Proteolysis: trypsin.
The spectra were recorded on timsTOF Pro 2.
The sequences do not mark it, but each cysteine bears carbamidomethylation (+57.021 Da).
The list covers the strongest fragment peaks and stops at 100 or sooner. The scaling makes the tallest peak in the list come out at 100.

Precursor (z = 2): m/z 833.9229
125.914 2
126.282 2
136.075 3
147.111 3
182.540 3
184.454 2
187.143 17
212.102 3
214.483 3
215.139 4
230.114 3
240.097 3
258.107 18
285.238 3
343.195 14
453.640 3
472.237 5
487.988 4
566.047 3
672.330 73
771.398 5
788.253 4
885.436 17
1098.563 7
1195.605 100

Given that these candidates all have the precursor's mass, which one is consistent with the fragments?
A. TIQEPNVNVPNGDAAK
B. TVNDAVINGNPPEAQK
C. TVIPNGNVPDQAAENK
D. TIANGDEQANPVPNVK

Candidate A, TIQEPNVNVPNGDAAK. A count of matched b and y ions gives 9 for A, 1 for B, 1 for C and 2 for D.

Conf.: very high, 99%
Explained peaks:
y12	1195.605
y7	672.330
internal-QE	258.107
y9	885.436
a2	187.143
b3	343.195
y11	1098.563
y8	771.398
b4	472.237
b2	215.139
internal-QE-CO	230.114
internal-PN	212.102
internal-QE-H2O	240.097
y1	147.111